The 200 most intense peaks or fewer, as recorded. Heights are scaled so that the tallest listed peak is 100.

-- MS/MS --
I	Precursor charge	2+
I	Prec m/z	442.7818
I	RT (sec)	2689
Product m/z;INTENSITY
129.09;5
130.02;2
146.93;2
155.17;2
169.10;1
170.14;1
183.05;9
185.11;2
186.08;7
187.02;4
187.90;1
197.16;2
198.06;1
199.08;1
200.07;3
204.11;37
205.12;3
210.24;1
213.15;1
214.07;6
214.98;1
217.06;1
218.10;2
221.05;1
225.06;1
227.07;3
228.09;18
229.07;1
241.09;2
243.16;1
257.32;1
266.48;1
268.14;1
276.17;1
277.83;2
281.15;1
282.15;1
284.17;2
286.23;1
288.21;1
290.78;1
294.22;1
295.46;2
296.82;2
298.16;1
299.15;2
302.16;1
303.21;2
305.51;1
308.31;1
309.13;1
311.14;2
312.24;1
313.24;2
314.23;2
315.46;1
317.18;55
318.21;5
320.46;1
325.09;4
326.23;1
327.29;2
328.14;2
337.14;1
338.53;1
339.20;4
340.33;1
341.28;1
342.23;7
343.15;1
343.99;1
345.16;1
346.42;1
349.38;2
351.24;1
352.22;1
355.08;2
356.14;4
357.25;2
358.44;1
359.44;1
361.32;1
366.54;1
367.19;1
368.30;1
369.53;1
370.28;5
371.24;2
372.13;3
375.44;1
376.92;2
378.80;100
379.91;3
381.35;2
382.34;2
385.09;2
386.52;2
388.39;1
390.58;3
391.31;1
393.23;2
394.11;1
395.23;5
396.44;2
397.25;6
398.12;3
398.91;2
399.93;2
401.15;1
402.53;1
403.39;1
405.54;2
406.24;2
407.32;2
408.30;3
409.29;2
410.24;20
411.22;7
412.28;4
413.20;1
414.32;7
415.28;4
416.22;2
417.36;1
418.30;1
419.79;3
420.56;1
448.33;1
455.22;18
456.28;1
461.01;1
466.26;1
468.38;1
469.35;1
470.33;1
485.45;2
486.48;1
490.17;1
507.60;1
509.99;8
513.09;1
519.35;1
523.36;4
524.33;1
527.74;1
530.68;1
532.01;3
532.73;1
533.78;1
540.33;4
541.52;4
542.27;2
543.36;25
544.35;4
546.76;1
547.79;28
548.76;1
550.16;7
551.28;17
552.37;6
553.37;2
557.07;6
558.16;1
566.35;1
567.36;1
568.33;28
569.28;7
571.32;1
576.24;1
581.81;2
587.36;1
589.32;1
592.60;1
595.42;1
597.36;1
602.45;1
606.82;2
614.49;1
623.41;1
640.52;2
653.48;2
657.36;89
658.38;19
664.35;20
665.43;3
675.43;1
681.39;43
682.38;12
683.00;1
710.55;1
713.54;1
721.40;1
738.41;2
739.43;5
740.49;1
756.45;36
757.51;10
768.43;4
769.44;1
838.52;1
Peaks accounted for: y2 +GK = 204.11; y3 +I = 317.18; y5 +II = 543.36; y6 +N = 657.36; y7 +V = 756.45; y7++ = 378.80; b3 +GAV = 228.09; b4 +N = 342.23; b5 +I = 455.22; b6 +I = 568.33; b7 +I = 681.39; b8 +G = 738.41; y2-H2O = 186.08; y7-NH3 = 739.43; b4-NH3 = 325.09; b6-NH3 = 551.28; b7-NH3 = 664.35; a3 = 200.07; a6 = 540.33; b5 isotope = 456.28; y5 isotope = 544.35; b6-NH3 isotope = 552.37; b6 isotope = 569.28; y6 isotope = 658.38; b7-NH3 isotope = 665.43; b7 isotope = 682.38; y7-NH3 isotope = 740.49; y7 isotope = 757.51
Assignment: GAVNIIIGK
Conf.: secure, 99%
PTMs: none; Formula: C40H73N11O11; Intensity explained: 61%; Bond coverage: 7 of 8; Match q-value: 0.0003; Protein: Retrotransposon hot spot (RHS) protein (TCDM_13059, V5AP89)

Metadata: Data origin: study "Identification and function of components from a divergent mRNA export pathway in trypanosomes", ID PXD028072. The biological source of the sample is Trypanosoma cruzi Dm28c. The sample: strain: Dm28c; treatment: pull-down bait TcSub2. Digestion was done with trypsin. The data come from LTQ Orbitrap XL ETD. Fragment masses are of low resolution, good to about 0.5 m/z.